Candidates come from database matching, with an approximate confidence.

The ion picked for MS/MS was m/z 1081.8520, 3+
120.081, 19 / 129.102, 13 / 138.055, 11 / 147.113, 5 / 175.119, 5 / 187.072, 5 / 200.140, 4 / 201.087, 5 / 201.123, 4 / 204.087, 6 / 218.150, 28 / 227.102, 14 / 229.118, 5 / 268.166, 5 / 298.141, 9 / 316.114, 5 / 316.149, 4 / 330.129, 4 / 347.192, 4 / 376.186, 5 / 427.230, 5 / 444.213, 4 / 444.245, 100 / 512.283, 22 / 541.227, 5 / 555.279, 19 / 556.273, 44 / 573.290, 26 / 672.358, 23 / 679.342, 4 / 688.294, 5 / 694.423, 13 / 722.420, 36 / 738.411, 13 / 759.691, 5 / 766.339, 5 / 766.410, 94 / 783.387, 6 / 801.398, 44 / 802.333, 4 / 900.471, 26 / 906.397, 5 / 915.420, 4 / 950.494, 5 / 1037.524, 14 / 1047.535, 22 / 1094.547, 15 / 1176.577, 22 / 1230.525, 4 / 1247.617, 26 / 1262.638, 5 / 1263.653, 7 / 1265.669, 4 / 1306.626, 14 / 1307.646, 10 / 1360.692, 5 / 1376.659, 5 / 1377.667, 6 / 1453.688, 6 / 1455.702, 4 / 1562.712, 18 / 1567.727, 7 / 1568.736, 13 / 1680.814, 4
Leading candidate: ARSLEPLPSSGPDFGGLGEEAEFVEVEPEAK
Match confidence: 90%
Other possibilities: none in contention
Molecular formula: C143H219N35O51
Calculated monoisotopic mass: 3242.5619 Da
Share of listed intensity explained: 55%
Protein: Sorting and assembly machinery component 50 homolog (SAMM50, Q9Y512)
Position in protein: 6-36
Species: Homo sapiens
Observed mass: 3242.534 Da
Residues whose order the peaks leave open: A1-D13, F14-L17, G18-E19
Labelled peaks:
* 147.113 = y1
* 218.150 = y2
* 347.192 = y3
* 444.245 = y4
* 573.290 = y5
* 672.358 = y6
* 801.398 = y7
* 900.471 = y8
* 1047.535 = y9
* 1176.577 = y10
* 1247.617 = y11
* 1376.659 = y12
* 1562.712 = y14
* 1307.646 = b13
* 129.102 = y1-H2O
* 200.140 = y2-H2O
* 201.123 = y2-NH3
* 555.279 = y5-H2O
* 783.387 = y7-H2O
* 187.072 = GE internal
* 201.087 = EA internal
* 227.102 = EP internal
* 229.118 = VE internal
* 298.141 = PEA internal
* 316.114 = GEE internal
* 330.129 = EEA internal
* 376.186 = EFV internal
* 541.227 = PSSGPD internal
* 120.081 = imm. F
* 1377.667 = y12 13C

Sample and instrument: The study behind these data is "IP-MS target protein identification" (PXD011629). Sample conditions: material: SDS-PAGE gel band of immunoprecipitate; treatment: immunoprecipitation with monoclonal antibody; extract: antibody pull-down, in-gel digest. Protein digestion was performed with trypsin. Fragmentation by HCD.